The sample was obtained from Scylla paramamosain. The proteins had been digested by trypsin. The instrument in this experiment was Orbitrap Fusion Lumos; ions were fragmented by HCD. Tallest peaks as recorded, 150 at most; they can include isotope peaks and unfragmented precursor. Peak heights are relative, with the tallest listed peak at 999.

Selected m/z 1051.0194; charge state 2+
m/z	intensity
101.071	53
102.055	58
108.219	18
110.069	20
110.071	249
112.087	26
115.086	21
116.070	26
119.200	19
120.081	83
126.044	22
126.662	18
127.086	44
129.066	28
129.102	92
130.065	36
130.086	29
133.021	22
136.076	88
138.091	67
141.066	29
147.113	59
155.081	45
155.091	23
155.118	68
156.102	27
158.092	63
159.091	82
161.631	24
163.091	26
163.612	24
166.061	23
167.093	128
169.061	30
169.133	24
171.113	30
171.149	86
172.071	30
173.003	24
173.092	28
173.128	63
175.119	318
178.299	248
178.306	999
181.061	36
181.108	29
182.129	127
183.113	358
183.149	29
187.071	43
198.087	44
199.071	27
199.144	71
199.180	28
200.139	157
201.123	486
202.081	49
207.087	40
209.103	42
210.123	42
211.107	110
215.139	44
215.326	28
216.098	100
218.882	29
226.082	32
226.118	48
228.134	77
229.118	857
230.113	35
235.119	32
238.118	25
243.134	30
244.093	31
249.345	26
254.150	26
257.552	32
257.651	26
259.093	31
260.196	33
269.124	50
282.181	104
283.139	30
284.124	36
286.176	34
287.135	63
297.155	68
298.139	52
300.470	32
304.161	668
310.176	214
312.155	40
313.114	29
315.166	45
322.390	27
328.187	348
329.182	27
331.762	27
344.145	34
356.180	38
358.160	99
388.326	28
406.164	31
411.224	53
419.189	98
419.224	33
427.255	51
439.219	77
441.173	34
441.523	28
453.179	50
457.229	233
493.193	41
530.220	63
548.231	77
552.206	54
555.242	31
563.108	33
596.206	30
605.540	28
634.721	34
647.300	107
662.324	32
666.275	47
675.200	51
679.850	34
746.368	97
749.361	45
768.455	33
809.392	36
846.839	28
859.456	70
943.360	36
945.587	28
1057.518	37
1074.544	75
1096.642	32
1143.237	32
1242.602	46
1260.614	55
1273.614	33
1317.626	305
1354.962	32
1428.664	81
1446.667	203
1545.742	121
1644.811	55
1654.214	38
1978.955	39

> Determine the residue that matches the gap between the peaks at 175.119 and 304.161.
Difference 129.042, in line with glutamate (E) (residue mass 129.043).

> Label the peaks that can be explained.
  175.119 y1
  304.161 y2
  419.189 y3
  548.231 y4
  647.300 y5
  746.368 y6
  859.456 y7
  1074.544 y9
  1260.614 y11
  1317.626 y12
  1446.667 y13
  1545.742 y14
  1644.811 y15
  229.118 b2
  328.187 b3
  457.229 b4
  158.092 y1-NH3
  287.135 y2-NH3
  530.220 y4-H2O
  1057.518 y9-NH3
  1428.664 y13-H2O
  211.107 b2-H2O
  310.176 b3-H2O
  439.219 b4-H2O
  102.055 a1
  201.123 a2
  169.061 internal-EG-H2O
  171.149 internal-VV-CO
  187.071 internal-EG
  198.087 internal-NT-H2O
  199.144 internal-VV
  215.139 internal-TI
  216.098 internal-NT
  226.082 internal-EN-H2O
  244.093 internal-EN
  329.182 internal-NTI
  344.145 internal-VED
  427.255 internal-VVEV
  112.087 R-NH3 immonium

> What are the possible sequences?
EVVEVVEGGENTIVVEDER - 0.99

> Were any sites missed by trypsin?
None.

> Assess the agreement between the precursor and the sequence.
The calculated value is m/z 1051.0184, and the resulting error is +0.9 ppm.